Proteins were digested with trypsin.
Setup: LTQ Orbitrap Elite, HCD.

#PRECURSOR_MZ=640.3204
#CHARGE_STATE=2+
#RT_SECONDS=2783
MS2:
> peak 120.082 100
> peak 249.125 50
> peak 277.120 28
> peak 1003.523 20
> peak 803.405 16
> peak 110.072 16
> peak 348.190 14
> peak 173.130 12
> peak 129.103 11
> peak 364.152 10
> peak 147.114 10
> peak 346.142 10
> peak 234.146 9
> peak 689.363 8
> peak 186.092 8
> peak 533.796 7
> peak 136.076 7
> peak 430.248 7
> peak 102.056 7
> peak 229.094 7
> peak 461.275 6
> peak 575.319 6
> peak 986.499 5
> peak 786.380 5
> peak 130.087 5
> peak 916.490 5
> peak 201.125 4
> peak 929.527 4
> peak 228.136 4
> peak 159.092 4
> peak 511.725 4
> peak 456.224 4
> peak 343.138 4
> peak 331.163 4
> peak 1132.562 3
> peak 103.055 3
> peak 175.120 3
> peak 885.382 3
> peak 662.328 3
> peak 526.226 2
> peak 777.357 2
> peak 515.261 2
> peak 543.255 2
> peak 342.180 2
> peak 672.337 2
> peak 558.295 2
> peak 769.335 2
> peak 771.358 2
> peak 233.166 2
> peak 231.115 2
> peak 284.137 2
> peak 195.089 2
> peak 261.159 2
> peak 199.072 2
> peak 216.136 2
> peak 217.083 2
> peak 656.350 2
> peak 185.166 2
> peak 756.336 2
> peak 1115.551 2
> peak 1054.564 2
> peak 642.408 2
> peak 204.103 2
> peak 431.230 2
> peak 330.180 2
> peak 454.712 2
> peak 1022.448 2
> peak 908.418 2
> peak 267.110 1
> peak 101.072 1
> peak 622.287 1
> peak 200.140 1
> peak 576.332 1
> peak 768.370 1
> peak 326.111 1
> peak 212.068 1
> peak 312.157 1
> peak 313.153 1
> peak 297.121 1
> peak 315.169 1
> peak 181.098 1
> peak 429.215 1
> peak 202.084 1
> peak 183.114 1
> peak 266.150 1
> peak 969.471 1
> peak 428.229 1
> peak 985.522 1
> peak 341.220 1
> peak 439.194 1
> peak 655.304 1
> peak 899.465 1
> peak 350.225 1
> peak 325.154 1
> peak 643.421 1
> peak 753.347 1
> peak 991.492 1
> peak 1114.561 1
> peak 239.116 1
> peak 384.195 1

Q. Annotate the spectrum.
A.
147.114,y(1)
234.146,y(2)
348.190,y(3)
461.275,y(4)
575.319,y(5)
689.363,y(6)
803.405,y(7)
916.490,y(8)
1003.523,y(9)
1132.562,y(10)
277.120,b(2)
364.152,b(3)
129.103,y(1)-H2O
130.087,y(1)-NH3
216.136,y(2)-H2O
330.180,y(3)-H2O
331.163,y(3)-NH3
558.295,y(5)-NH3
672.337,y(6)-NH3
786.380,y(7)-NH3
899.465,y(8)-NH3
986.499,y(9)-NH3
1114.561,y(10)-H2O
346.142,b(3)-H2O
249.125,a(2)
173.130,internal SL-CO
183.114,internal SL-H2O
199.072,internal ES-H2O
200.140,internal LN-CO
201.125,internal SL
202.084,internal NS
217.083,internal ES
228.136,internal LN
229.094,internal NN
315.169,internal SLN
342.180,internal LNN
343.138,internal NNN
429.215,internal SLNN
456.224,internal LNNN
102.056,immonium E
120.082,immonium F

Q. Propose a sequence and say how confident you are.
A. FESLNNNLNSK (prob. 99%)

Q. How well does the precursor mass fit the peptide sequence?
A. From the calculated m/z, 640.3175, an error of +4.5 ppm follows.

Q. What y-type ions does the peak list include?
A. y1, y2, y3, y4, y5, y6, y7, y8, y9 and y10.

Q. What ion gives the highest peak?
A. The signal at m/z 120.082 is annotated immonium F: the immonium ion of phenylalanine.

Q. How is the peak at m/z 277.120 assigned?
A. The identity of the m/z 277.120 peak is b(2): the first 2 residues (FE), charge 1+.